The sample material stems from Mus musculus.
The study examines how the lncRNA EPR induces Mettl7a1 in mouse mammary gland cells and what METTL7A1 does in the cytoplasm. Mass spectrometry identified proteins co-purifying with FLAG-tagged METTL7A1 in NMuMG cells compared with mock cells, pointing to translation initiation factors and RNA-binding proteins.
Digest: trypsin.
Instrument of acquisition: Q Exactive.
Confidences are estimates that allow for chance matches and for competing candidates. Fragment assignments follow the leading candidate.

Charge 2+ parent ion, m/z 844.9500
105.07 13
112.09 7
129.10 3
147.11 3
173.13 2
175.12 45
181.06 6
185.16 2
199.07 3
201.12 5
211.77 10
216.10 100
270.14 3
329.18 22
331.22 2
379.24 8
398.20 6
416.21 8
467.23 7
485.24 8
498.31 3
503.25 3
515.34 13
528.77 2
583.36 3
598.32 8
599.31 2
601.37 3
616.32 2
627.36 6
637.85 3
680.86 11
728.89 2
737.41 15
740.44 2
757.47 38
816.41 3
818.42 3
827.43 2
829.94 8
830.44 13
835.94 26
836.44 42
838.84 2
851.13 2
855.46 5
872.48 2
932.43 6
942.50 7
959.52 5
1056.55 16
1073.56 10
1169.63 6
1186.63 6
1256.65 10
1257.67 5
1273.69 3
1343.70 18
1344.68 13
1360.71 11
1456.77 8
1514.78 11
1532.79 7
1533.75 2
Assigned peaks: 112.09 -> R-NH3 immonium | 173.13 -> int. IS-CO | 175.12 -> y1 | 199.07 -> b2-NH3 | 201.12 -> int. IS | 216.10 -> b2 | 329.18 -> b3 | 331.22 -> y2 | 398.20 -> b4-H2O | 416.21 -> b4 | 485.24 -> b5-H2O | 498.31 -> y4-NH3 | 503.25 -> b5 | 515.34 -> y4 | 528.77 -> y9-NH3(2+) | 598.32 -> b6-H2O | 599.31 -> b6-NH3 | 616.32 -> b6 | 627.36 -> y5-NH3 | 680.86 -> y12(2+) | 728.89 -> y13-NH3(2+) | 737.41 -> y13(2+) | 740.44 -> y6-NH3 | 757.47 -> y6 | 835.94 -> precursor-H2O(2+) | 836.44 -> precursor-NH3(2+) | 855.46 -> y7-NH3 | 932.43 -> b9 | 942.50 -> y8-NH3 | 959.52 -> y8 | 1056.55 -> y9-NH3 | 1073.56 -> y9 | 1169.63 -> y10-NH3 | 1186.63 -> y10 | 1256.65 -> y11-NH3 | 1273.69 -> y11 | 1343.70 -> y12-NH3 | 1360.71 -> y12 | 1456.77 -> y13-NH3 | 1514.78 -> b14
Interpretation: SQISSINSDIEALRR
Assignment confidence: 0.99
Competing matches: none close
Elemental formula: C69H121N23O26
Monoisotopic mass: 1687.8853 Da
Mass error: +0.1 ppm
Intensity explained: 80%
Cleavages seen: 10 of 14
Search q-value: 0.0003
Order not fixed by the main ion series: S1-Q2, S8-D9, I10-E11, A12-L13